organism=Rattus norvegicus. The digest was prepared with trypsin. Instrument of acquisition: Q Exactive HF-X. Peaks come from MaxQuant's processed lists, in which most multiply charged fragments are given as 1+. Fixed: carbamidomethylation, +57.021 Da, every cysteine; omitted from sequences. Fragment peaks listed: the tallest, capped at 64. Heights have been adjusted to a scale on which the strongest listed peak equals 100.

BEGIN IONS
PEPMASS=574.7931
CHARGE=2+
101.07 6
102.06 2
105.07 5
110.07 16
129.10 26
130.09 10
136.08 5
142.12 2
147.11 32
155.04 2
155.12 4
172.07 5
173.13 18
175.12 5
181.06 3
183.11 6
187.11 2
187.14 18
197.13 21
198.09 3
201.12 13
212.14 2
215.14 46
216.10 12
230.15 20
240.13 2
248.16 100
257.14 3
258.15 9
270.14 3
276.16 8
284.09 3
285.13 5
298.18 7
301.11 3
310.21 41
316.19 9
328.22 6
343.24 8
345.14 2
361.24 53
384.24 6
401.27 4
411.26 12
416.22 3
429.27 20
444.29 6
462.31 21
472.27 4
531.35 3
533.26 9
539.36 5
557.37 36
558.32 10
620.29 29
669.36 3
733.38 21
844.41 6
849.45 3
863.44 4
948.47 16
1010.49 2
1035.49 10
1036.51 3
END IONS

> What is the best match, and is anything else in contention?
LSSQLSAGEEK (prob. 0.99)

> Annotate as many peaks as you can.
  101.07 imm. Q
  102.06 imm. E
  129.10 y1-18
  130.09 y1-17
  147.11 y1
  173.13 a2
  183.11 b2-18
  198.09 int(SAG-18)
  201.12 b2
  216.10 int(SAG)
  258.15 y2-18
  270.14 b3-18
  276.16 y2
  416.22 b4
  533.26 y5
  620.29 y6
  669.36 b7-18
  733.38 y7
  844.41 y8-17
  948.47 y9
  1035.49 y10

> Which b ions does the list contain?
b2 and b4.

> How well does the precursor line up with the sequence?
By calculation the m/z is 574.7933, which means an error of -0.4 ppm.